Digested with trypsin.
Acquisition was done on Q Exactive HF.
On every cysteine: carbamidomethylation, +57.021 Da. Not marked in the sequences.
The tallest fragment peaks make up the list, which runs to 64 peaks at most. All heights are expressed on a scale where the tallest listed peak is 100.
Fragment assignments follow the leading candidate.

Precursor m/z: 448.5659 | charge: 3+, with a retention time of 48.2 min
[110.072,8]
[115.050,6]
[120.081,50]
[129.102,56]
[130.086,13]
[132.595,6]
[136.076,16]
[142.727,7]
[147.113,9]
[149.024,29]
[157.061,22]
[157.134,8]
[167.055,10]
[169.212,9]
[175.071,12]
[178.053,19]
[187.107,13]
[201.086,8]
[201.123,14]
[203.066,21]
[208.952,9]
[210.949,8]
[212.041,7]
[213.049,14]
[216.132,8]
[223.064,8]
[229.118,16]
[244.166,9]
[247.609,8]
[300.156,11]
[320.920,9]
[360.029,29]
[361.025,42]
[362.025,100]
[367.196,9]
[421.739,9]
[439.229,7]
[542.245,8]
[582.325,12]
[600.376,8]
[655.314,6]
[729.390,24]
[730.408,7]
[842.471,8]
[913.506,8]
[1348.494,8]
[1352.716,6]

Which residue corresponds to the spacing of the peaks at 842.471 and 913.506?
The peaks are 71.035 apart, matching alanine (A) with residue mass 71.037.

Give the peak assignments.
120.081 -> immonium F, 129.102 -> y1-H2O, 130.086 -> y1-NH3, 136.076 -> immonium Y, 147.113 -> y1, 175.071 -> a2, 187.107 -> y2-NH3, 203.066 -> b2, 300.156 -> internal VEA, 367.196 -> y3, 421.739 -> y7 2+, 582.325 -> y5, 729.390 -> y6, 842.471 -> y7, 913.506 -> y8

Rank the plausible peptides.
{"SDVEAIFSKYGK": 0.99}

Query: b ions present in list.
b2.

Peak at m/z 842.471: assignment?
Ion y7 is the peak at m/z 842.471: the last 7 residues (IFSKYGK), charge 1+.

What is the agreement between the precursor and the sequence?
The theoretical m/z is 448.5662, which gives an error of -0.8 ppm.